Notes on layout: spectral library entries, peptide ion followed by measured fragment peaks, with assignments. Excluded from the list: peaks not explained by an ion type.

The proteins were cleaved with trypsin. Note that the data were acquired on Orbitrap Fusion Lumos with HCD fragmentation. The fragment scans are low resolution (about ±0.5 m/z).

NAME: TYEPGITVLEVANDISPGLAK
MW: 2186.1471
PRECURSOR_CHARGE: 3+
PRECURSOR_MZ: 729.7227
218.14 <11> = y2
237.16 <71> = a2
265.13 <38> = b2
388.32 <11> = y4
394.18 <21> = b3
485.34 <100> = y5
486.35 <33> = y5 iso1
572.41 <77> = y6
573.35 <16> = y6 iso1
661.32 <17> = b6
685.49 <38> = y7
686.44 <17> = y7 iso1
744.42 <12> = b7-H2O
762.47 <16> = b7
800.50 <25> = y8
801.48 <15> = y8 iso1
861.45 <28> = b8
862.47 <17> = b8 iso1
897.65 <13> = y18++
914.50 <68> = y9
915.51 <34> = y9 iso1
968.55 <14> = y10-NH3
974.59 <12> = b9
985.58 <48> = y10 or b19++
1084.69 <18> = y11
1085.57 <22> = b10-H2O
1103.60 <22> = b10
1104.64 <12> = b10 iso1
1213.71 <13> = y12
1326.76 <13> = y13
P(correct): 99%

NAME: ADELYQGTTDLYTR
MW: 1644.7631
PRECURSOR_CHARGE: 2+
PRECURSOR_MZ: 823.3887
159.10 <4> = a2
175.06 <5> = y1
187.07 <27> = b2
276.19 <9> = y2
288.16 <4> = a3
298.09 <5> = b3-H2O
316.13 <61> = b3
401.28 <8> = a4
411.17 <5> = b4-H2O
429.25 <21> = b4
430.16 <4> = b4 iso1
439.28 <8> = y3
518.74 <8> = y9-H2O++
552.38 <25> = y4
553.34 <6> = y4 iso1
564.21 <9> = a5
574.27 <4> = b5-H2O
592.24 <6> = b5
667.34 <11> = y5
768.43 <12> = y6
769.45 <4> = y6 iso1
869.46 <16> = y7
870.50 <5> = y7 iso1
908.45 <7> = y8-H2O
926.48 <100> = y8
927.41 <40> = y8 iso1
1036.55 <10> = y9-H2O
1037.52 <29> = y9-NH3
1038.45 <10> = y9-NH3 iso1
1054.59 <69> = y9
1055.57 <31> = y9 iso1
1199.59 <6> = y10-H2O
1217.64 <70> = y10
1218.60 <35> = y10 iso1
1330.77 <11> = y11
1331.69 <5> = y11 iso1
P(correct): 99%

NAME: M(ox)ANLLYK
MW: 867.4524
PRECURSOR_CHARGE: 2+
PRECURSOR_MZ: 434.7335
191.12 <29> = a2
219.12 <27> = b2
292.23 <10> = y2-H2O
310.22 <100> = y2
333.24 <20> = b3
423.34 <32> = y3
424.30 <9> = y3 iso1
446.25 <19> = b4
536.31 <19> = y4
633.43 <11> = y5-NH3
650.43 <37> = y5
651.38 <13> = y5 iso1
721.47 <38> = y6
P(correct): 99%

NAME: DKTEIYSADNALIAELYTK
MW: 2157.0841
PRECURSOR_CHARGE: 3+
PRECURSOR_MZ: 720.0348
226.17 <5> = b2-H2O
244.22 <5> = b2
248.14 <17> = y2
411.27 <25> = y3
474.33 <10> = b4
507.28 <5> = y4-NH3
524.39 <21> = y4
525.34 <7> = y4 iso1
569.35 <13> = b10++ or b5-H2O
587.38 <20> = b5
588.33 <6> = b5 iso1
604.97 <28> = b11++
653.37 <23> = y5
654.34 <8> = y5 iso1
706.44 <6> = y6-H2O
724.44 <95> = y6
725.44 <32> = y6 iso1
732.40 <5> = b6-H2O
750.47 <13> = b6
751.42 <6> = b6 iso1
819.45 <8> = b7-H2O
837.50 <100> = y7
838.50 <39> = y7 iso1
908.47 <9> = b8
950.62 <39> = y8
951.58 <20> = y8 iso1
1021.68 <8> = y9
1022.66 <5> = y9 iso1
1023.46 <21> = b9
1024.45 <10> = b9 iso1
1137.56 <14> = b10
1138.53 <8> = b10 iso1
1190.54 <7> = b11-H2O
1191.55 <9> = b11-NH3
1192.58 <6> = b11-NH3 iso1
1208.54 <34> = b11
1209.59 <21> = b11 iso1
1321.69 <14> = b12 or y12
P(correct): 99%